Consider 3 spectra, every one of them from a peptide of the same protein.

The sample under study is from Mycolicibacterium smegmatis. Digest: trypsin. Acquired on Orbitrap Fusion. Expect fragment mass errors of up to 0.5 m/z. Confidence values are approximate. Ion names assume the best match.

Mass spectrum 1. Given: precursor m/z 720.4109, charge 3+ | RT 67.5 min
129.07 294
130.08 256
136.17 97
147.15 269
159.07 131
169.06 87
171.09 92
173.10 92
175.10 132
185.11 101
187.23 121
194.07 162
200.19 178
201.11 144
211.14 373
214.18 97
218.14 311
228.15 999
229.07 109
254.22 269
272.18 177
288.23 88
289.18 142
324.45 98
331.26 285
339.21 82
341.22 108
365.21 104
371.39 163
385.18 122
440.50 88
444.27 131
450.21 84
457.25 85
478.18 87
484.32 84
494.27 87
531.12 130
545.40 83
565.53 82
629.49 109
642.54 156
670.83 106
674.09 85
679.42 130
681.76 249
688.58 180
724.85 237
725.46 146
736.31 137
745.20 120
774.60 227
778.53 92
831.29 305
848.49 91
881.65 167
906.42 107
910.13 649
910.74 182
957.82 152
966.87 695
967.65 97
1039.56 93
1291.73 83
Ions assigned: y1 +K = 147.15, y2 +A = 218.14, y3 +L = 331.26, y4 +L = 444.27, y5 +T = 545.40, y6 +P = 642.54, y12^3 = 450.21, y13^2 +T = 724.85, y14^2 +V = 774.60, y15^2 +L = 831.29, y16^2 +T = 881.65, y17^2 +G = 910.13, y18^2 +L = 966.87, b2 +VQ = 228.15, b3 +L = 341.22, y1-H2O = 129.07, b2-NH3 = 211.14, a2 or y2-H2O = 200.19, immonium Y = 136.17
Best candidate: VQLGTLVTGNTYRNPTLLAK [near certain, 99%]

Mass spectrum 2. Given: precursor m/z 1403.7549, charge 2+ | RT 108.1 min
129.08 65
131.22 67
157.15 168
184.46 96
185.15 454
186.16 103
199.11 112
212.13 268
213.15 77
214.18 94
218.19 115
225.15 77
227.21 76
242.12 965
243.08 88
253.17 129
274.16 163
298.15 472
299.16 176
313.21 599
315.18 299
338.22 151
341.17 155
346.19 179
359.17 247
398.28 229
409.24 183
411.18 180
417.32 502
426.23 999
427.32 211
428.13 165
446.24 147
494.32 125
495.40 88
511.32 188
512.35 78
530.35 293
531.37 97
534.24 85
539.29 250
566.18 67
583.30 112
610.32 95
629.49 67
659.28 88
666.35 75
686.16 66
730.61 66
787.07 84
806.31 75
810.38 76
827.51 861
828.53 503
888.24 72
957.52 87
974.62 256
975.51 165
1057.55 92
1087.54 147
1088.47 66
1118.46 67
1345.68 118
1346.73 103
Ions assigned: y2 +AK = 218.19, y3 +Q = 346.19, y4 +A = 417.32, y5 +I = 530.35, y6 +V = 629.49, y7 +T = 730.61, y8 +P = 827.51, y9 +F = 974.62, y10 +L = 1087.54, b2 +LA = 185.15, b3 +L = 298.15, b4 +Q = 426.23, b5 +I = 539.29, y1-H2O = 129.08, y8-NH3 = 810.38, y9-NH3 = 957.52, b4-NH3 = 409.24, a2 = 157.15, a4 = 398.28, a5 = 511.32, y12 or b13-NH3 = 1345.68, b4 iso1 = 427.32, y5 iso1 = 531.37, y8 iso1 = 828.53, y9 iso1 = 975.51, y10 iso1 = 1088.47
Best candidate: LALQIPNFSYGTGVEELFPTVIAQAK [near certain, 99%]

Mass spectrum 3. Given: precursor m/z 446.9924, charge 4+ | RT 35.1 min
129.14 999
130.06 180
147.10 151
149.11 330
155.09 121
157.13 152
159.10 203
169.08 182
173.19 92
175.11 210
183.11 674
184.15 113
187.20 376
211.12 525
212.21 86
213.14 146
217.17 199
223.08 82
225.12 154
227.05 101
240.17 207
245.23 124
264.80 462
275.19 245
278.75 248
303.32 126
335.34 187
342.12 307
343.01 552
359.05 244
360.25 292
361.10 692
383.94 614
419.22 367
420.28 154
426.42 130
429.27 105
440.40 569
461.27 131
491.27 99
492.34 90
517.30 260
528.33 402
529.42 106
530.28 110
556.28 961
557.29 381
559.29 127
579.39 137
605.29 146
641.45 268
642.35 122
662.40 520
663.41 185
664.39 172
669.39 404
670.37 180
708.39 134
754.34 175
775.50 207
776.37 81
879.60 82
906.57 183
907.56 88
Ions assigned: y1 +K = 147.10, y2 +K = 275.19, y4 +GE = 461.27, y6 +GS = 605.29, y7 +G = 662.40, y8 +I = 775.50, y9 +M = 906.57, y11^2 +PL = 559.29, b3 +FRD = 419.22, b4 +H = 556.28, b4^2 = 278.75, b5 +I = 669.39, b5^2 = 335.34, b6^2 +P = 383.94, b7 +L = 879.60, b7^2 = 440.40, y1-H2O = 129.14, y5-H2O = 530.28, b4 iso1 = 557.29, y7 iso1 = 663.41, b5 iso1 = 670.37, y8 iso1 = 776.37, y9 iso1 = 907.56
Best candidate: FRDHIPLMIGGSGEKK [near certain, 99%]

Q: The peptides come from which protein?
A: Luciferase-like oxidoreductase (MSMEI_3535, I7FMR4).

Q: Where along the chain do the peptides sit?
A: LALQIPNFSYGTGVEELFPTVIAQAK (5-30), VQLGTLVTGNTYRNPTLLAK (76-95), FRDHIPLMIGGSGEKK (172-187).

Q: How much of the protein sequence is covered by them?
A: Together they cover 62 out of 309 residues (20%).